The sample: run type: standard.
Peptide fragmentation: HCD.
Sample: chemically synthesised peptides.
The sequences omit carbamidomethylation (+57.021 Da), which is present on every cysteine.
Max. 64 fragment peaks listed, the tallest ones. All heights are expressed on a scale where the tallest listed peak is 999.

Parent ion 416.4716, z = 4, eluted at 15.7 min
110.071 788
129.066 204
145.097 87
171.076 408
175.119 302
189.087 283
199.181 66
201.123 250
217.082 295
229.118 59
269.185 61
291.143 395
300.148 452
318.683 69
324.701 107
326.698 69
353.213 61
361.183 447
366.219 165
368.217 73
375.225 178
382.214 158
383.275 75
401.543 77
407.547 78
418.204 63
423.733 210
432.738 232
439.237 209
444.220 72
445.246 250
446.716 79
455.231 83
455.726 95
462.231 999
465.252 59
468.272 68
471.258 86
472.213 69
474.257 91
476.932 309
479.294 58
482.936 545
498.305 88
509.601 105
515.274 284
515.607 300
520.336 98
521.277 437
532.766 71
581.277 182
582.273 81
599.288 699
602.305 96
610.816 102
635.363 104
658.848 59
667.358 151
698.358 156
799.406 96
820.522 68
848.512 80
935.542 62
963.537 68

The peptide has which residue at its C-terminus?
Arginine (R).

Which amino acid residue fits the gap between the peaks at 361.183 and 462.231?
gap=101.048; residue=threonine (T); residue mass=101.048

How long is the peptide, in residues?
It has 14 residues.

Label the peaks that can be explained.
175.119 y_1, 361.183 y_3, 462.231 y_4, 599.288 y_5, 300.148 y_5++, 698.358 y_6, 799.406 y_7, 532.766 y_9++, 610.816 y_10++, 407.547 y_10+++, 667.358 y_11++, 445.246 y_11+++, 482.936 y_12+++, 521.277 y_13+++, 217.082 b_2, 432.738 b_7++, 444.220 y_4-H2O, 581.277 y_5-H2O, 291.143 y_5-H2O++, 455.231 y_8-H2O++, 455.726 y_8-NH3++, 602.305 y_10-NH3++, 658.848 y_11-NH3++, 423.733 b_7-H2O++, 474.257 b_8-H2O++, 189.087 a_2, 201.123 internal-TV, 229.118 internal-DL, 383.275 internal-LIR, 498.305 internal-DLIR, 520.336 internal-LIRH, 110.071 imm H

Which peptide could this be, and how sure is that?
TDLIRHQTVHTGER, probability 99%

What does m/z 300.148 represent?
The signal at m/z 300.148 corresponds to y_5++, namely the last 5 residues (HTGER), charge 2+.

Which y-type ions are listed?
y1, y3, y4, y5, y6, y7, y9, y10, y11, y12 and y13.

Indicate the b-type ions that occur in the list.
b2 and b7.

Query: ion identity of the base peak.
m/z 462.231 is identified as y_4, representing the last 4 residues (TGER), charge 1+.